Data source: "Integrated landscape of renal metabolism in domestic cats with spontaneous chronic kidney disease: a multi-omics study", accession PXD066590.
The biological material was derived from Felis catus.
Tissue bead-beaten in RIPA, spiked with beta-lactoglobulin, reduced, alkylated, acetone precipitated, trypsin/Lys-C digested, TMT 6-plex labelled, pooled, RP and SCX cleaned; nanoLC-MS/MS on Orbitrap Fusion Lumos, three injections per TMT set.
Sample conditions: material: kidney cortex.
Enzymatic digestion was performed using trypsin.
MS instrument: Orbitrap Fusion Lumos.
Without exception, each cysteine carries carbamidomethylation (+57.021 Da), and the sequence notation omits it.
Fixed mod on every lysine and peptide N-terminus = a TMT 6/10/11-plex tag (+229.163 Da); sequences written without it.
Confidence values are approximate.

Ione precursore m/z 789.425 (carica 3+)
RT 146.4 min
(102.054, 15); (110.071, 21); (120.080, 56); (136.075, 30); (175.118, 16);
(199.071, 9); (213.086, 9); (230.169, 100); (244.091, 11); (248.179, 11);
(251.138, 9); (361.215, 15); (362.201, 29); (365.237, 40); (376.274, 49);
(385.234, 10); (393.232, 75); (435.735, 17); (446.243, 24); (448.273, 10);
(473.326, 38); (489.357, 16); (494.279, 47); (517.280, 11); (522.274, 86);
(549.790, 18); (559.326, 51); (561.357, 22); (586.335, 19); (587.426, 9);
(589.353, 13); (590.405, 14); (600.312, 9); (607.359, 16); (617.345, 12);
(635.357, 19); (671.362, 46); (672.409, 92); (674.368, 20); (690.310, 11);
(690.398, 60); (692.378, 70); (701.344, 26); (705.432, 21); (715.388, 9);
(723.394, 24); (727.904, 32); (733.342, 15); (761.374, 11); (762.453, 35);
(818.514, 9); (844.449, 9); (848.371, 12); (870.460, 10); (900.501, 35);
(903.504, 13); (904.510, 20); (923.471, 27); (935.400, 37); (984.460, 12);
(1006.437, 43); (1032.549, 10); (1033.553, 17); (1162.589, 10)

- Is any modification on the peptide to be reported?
  Yes, the following: deamidation on N7.

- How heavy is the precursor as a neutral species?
  The calculation (m/z − 1.00728) × 3 returns 2365.253 Da.

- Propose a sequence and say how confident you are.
  1. LNEHFLN[+0.9840]TSDFLDTIK | near certain

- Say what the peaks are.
  376.274 is y1 +K | 489.357 is y2 +I | 590.405 is y3 +T | 705.432 is y4 +D | 818.514 is y5 +L | 586.335 is b3 +LNE | 723.394 is b4 +H | 362.201 is b4^2 | 870.460 is b5 +F | 435.735 is b5^2 | 549.790 is b7^2 +LN[+0.9840] | 600.312 is b8^2 +T | 701.344 is b10^2 +SD | 102.054 is Imm-E | 110.071 is Imm-H | 120.080 is Imm-F | 230.169 is cleaved tag

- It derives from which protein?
  Isocitrate dehydrogenase [NADP] (IDH2, A0ABI7YM89), residues 427 to 442.